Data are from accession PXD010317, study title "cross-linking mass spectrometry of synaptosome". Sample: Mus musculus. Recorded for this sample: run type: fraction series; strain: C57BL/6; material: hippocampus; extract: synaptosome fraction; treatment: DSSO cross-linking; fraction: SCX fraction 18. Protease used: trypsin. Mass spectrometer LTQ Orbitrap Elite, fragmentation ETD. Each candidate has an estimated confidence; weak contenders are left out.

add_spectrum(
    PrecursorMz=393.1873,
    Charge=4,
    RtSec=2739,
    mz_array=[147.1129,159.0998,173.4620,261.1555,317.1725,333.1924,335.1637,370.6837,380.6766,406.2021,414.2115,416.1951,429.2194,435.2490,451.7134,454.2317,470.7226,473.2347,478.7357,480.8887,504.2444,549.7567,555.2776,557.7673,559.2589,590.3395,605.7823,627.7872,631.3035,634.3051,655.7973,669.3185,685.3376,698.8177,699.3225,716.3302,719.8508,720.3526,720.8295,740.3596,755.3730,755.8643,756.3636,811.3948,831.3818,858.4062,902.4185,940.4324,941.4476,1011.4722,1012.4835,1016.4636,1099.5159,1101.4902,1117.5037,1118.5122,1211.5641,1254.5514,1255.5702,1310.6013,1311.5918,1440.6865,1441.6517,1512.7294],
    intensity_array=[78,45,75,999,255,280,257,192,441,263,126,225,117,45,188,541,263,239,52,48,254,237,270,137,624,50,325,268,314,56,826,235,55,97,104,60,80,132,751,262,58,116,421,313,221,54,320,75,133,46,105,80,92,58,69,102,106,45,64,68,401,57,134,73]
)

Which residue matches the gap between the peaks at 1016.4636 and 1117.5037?
The separation is 101.0401, consistent with threonine (T) at residue mass 101.0477.

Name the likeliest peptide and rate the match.
DKDPSAEAANTHWK, 99%

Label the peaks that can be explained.
261.1555  c2
655.7973  z12++
720.8295  c13++
559.2589  c11++
454.2317  z3
380.6766  c7++
1311.5918  z12+H
902.4185  c9
631.3035  c6
811.3948  z7
333.1924  y2
555.2776  z4
627.7872  c12++
470.7226  z8++
406.2021  z7++
740.3596  z6
335.1637  z5++
317.1725  z2
473.2347  c4
549.7567  z10++
669.3185  z5
416.1951  c8++
831.3818  c8
370.6837  z6++
451.7134  c9++
941.4476  z8+H
720.3526  z13++ isotope
1012.4835  z9+H
1099.5159  z10+H
1016.4636  c10
719.8508  z13++
147.1129  y1
940.4324  z8
1117.5037  c11
685.3376  y5
480.8887  c13+++
1011.4722  z9